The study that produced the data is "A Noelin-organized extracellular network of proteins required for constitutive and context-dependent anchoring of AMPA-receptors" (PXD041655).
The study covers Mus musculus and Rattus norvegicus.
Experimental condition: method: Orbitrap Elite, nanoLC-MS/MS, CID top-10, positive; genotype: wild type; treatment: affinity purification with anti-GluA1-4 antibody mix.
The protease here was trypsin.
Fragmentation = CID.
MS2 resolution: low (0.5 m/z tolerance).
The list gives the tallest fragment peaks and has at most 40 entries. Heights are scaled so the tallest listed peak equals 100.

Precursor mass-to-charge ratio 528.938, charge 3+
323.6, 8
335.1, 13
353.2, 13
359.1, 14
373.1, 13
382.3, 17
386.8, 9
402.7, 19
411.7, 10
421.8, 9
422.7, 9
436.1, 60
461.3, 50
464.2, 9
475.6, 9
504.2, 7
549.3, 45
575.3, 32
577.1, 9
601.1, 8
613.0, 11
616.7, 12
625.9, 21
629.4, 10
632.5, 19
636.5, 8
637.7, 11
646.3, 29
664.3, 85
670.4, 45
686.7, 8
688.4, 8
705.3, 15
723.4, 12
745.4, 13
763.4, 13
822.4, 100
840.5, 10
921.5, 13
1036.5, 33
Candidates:
* (+27.99)-VPTPNVSVVDLTC(+57.02)R	70%
* VPT(+27.99)PNVSVVDLTC(+57.02)R	10%
The site of the modification is ambiguous.
Marked peaks for the leading candidate:
822.4 → b8
664.3 → y5
436.1 → y3
461.3 → b9++
549.3 → y4
1036.5 → b10
575.3 → b11++
646.3 → y5-H2O
625.9 → b12++
402.7 → b8-H2O++
382.3 → y6++
705.3 → b7-H2O
353.2 → b7-H2O++
763.4 → y6
745.4 → y6-H2O
335.1 → y2
921.5 → b9
723.4 → b7
411.7 → b8++
475.6 → y8++
323.6 → y5-H2O++
636.5 → b6